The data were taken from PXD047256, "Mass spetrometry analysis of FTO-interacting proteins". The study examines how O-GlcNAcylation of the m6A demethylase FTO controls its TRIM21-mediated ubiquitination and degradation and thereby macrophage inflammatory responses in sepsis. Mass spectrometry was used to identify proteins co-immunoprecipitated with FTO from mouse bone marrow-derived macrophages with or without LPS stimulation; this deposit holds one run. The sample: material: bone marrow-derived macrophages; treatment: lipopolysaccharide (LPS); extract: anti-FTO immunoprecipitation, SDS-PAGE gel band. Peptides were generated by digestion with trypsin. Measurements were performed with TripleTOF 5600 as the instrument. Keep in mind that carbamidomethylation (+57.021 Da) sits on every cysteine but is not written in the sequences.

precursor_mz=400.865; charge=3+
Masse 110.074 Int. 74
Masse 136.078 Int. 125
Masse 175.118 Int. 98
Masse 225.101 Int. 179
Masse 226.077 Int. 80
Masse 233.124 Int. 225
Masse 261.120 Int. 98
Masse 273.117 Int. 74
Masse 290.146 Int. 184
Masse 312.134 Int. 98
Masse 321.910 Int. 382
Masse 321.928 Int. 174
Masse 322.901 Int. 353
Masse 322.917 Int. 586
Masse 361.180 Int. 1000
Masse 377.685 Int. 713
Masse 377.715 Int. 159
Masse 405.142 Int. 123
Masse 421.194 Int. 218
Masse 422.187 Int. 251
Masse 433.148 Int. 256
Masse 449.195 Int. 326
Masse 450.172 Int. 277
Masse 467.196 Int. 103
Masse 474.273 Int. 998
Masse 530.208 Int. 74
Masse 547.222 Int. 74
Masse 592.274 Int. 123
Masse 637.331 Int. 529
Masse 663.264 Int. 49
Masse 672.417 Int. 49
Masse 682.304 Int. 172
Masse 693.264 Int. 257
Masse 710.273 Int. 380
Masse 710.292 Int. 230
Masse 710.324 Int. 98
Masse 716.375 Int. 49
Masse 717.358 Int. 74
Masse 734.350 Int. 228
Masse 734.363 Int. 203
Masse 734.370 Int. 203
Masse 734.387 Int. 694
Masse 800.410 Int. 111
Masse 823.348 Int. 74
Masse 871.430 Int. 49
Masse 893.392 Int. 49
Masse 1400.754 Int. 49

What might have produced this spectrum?
QNSHPYLADR (confidence 0.99)

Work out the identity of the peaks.
* 110.074 = Imm-H
* 136.078 = Imm-Y
* 175.118 = y1
* 225.101 = b2-H2O
* 261.120 = int(PY)
* 273.117 = y2-NH3
* 290.146 = y2
* 312.134 = b3-H2O
* 361.180 = y3
* 449.195 = b4-H2O
* 450.172 = b4-NH3
* 467.196 = b4
* 474.273 = y4
* 547.222 = b5-NH3
* 637.331 = y5
* 710.292 = b6-NH3
* 716.375 = y6-H2O
* 717.358 = y6-NH3
* 734.387 = y6
* 871.430 = y7